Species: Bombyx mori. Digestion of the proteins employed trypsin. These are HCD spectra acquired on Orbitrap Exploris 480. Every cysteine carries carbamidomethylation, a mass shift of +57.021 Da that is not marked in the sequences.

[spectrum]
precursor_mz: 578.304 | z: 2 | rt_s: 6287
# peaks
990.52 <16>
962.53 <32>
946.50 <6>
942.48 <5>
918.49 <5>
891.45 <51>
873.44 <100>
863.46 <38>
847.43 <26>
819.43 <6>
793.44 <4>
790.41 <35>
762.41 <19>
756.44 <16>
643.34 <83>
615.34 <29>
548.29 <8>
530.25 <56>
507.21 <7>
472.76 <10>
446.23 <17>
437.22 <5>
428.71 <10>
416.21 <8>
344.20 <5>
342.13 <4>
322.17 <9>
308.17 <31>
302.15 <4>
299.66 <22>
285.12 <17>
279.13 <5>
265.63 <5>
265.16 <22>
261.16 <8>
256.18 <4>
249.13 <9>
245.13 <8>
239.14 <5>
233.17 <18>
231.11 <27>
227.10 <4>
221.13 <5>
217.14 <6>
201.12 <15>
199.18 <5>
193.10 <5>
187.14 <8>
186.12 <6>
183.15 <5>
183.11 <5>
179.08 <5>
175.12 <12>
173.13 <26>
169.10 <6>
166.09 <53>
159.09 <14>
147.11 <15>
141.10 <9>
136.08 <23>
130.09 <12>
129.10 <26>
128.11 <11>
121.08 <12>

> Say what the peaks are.
166.09	y1+ +F
265.16	y2+ +V
256.18	b2+ +RV
416.21	b3+ +C
530.25	b4+ +N
265.63	b4++
643.34	b5+ +I
322.17	b5++
790.41	b6+ +F
891.45	b7+ +T
446.23	b7++
990.52	b8+ +V
873.44	b7-H2O+
437.22	b7-H2O++
615.34	a5+
762.41	a6+
863.46	a7+
962.53	a8+
173.13	internal TV-CO
183.11	internal TV-H2O
201.12	internal TV
221.13	internal FT-CO
231.11	internal FT-H2O
233.17	internal IF-CO
249.13	internal FT
261.16	internal IF

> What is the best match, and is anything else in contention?
RVCNIFTVF (very high)

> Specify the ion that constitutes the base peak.
You are looking at b7-H2O+ at m/z 873.44, which corresponds to the first 7 residues (RVCNIFT), charge 1+ after loss of water.

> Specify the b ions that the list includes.
b2, b3, b4, b5, b6, b7 and b8.

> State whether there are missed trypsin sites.
1: after R1.

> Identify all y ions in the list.
y1 and y2.